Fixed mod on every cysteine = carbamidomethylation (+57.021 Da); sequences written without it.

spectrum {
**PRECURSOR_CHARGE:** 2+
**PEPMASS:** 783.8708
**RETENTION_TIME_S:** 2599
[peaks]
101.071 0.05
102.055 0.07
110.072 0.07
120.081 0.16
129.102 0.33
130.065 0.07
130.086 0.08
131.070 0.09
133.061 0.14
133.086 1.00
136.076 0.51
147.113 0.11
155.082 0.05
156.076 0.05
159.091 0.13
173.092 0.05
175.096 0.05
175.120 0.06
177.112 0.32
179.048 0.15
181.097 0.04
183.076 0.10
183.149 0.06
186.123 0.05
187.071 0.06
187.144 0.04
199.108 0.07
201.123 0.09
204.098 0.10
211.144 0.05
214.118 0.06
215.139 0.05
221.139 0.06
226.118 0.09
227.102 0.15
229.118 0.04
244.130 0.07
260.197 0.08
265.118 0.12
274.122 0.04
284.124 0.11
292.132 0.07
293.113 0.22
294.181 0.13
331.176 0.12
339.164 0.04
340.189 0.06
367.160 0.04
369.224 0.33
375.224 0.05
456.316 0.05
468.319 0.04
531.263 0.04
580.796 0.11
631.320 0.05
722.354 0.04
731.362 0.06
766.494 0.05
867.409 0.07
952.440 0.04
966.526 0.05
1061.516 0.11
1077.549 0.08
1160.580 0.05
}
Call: YEVNPDMISEIEK
Confidence in the match: 90%
PTMs: none; Precursor mass error: -0.8 ppm; Backbone bonds with an ion: 3 of 12; Measured neutral mass: 1565.727 Da; Order not shown by the fragments: Y1-E2, V3-N4, P5-E12
Peak assignments: 102.06 [E immonium], 129.10 [y1-H2O], 130.09 [y1-NH3], 136.08 [Y immonium], 147.11 [y1], 265.12 [a2], 293.11 [b2], 531.26 [y9²⁺], 1061.52 [y9]

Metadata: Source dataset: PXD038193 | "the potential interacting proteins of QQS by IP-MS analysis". The sample was prepared from Arabidopsis thaliana. Protein cleavage by trypsin. Instrument and fragmentation method: LTQ, HCD.